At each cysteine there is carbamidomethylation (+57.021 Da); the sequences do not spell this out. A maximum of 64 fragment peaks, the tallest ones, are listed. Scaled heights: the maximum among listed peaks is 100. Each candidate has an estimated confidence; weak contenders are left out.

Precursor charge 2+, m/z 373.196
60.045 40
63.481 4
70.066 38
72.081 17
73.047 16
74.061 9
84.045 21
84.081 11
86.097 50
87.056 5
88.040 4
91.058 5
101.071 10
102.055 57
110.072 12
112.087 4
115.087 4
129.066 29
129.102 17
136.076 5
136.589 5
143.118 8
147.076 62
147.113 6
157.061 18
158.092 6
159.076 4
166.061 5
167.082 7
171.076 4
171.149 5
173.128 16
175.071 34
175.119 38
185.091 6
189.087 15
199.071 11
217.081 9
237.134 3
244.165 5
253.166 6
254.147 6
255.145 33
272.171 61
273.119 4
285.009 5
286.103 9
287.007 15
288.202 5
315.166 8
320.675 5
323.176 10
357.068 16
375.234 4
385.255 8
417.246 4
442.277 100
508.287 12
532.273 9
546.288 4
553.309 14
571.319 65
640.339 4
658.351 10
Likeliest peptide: SSEGIPR (0.99)
Mods: none
Calculated mass: 744.3766 Da
Intensity explained: 69%
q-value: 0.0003
Protein: Breast carcinoma-amplified sequence 1 homolog (Bcas1, Q80YN3)
Protein's organism: Mus musculus
Fragment ions: a1 60.045, imm P 70.066, imm E-H2O 84.045, imm L/I 86.097, imm E 102.055, imm R-NH3 112.087, a2 147.076, b2-H2O 157.061, y1-NH3 158.092, b2 175.071, y1 175.119, internal-SE-CO 189.087, internal-SE-H2O 199.071, internal-SE 217.081, y2-NH3 255.145, y2 272.171, b3-H2O 286.103, y6-H2O++ 320.675, y3 385.255, y4 442.277, y5-H2O 553.309, y5 571.319, y6-H2O 640.339, y6 658.351

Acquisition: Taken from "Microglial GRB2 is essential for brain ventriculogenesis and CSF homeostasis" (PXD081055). Derived from Mus musculus. Recorded for this sample: material: whole brain; genotype: wild type (Grb2 fl/fl control). Cleavage enzyme: trypsin. MS/MS on Q Exactive Plus, fragmentation by HCD.